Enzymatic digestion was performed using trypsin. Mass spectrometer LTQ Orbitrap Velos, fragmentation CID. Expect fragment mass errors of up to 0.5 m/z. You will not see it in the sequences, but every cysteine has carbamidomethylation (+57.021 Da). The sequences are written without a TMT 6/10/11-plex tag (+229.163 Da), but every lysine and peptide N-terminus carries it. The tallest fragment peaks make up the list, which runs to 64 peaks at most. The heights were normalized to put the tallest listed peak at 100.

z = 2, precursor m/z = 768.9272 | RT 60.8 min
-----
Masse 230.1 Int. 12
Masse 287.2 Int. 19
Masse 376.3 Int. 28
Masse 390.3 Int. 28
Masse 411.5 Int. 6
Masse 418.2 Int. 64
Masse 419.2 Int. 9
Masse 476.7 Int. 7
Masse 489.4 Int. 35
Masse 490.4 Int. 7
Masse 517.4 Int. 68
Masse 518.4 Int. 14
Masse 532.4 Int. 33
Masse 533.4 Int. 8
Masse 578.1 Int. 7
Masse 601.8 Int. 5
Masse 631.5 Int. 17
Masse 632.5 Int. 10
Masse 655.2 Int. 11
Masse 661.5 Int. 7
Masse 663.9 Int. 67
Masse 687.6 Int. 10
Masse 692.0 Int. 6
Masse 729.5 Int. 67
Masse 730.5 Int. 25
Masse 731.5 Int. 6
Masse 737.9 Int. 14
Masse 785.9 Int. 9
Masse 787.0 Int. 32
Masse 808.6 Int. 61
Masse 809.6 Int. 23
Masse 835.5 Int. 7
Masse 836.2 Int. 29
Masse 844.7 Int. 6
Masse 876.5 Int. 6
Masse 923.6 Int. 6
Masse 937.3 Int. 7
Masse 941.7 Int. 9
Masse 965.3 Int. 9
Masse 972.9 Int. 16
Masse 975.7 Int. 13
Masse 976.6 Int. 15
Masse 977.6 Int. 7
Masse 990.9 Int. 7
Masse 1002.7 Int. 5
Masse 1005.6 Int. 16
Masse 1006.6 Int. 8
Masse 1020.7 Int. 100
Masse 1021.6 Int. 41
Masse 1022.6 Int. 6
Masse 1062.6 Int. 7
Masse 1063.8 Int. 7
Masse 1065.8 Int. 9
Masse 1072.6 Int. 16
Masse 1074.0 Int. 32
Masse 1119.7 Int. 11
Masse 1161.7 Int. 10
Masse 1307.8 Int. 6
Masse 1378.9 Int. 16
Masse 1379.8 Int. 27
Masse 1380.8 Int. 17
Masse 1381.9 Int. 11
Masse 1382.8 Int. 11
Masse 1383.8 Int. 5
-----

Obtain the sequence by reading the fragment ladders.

The precursor appears at m/z 768.9272 with charge 2+; its neutral mass is 1535.840 Da.

Reading from the C-terminal end, the y series starts at water plus a proton (19.018):
y1 376.3: +357.3 = K(+229.16)
y? 532.4: +156.1 = a gap (could be R, or G + V, in either order)
y? 661.5: +129.1 = E
y? 808.6: +147.1 = F
y? 923.6: +115.0 = D
y? 1020.7: +97.1 = P
y? 1119.7: +99.0 = V
Remainder from the last y ion to MH+: 417.1 = a gap (could be G + M, or S + T, after taking off the terminal +229.16, in either order)

b-ion ladder, read starting at the N-terminus, from a single proton (1.007):
b1 287.2: +286.2 = G with the terminal +229.16
b2 418.2: +131.0 = M
b3 517.4: +99.2 = V
b5 729.5: +212.1 = a gap (could be D + P, or L/I + V, in either order)
b6 876.5: +147.0 = F
b7 1005.6: +129.1 = E
b8 1062.6: +57.0 = G
b9 1161.7: +99.1 = V
Between the last b ion and the whole peptide (MH+ - H2O): 357.1 = K(+229.16)

The peptide GMVPDFEGVK is the match, with a theoretical mass of 1535.842 Da.

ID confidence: high, 99%
Ion assignments: 287.2: b1; 376.3: y1; 390.3: a2; 418.2: b2; 419.2: b2 M+1; 489.4: a3; 517.4: b3; 518.4: b3 M+1; 532.4: y3; 533.4: y3 M+1; 661.5: y4; 729.5: b5; 730.5: b5 M+1; 808.6: y5; 809.6: y5 M+1; 876.5: b6; 923.6: y6; 1002.7: y7-H2O; 1005.6: b7; 1006.6: b7 M+1; 1020.7: y7; 1021.6: y7 M+1; 1062.6: b8; 1119.7: y8; 1161.7: b9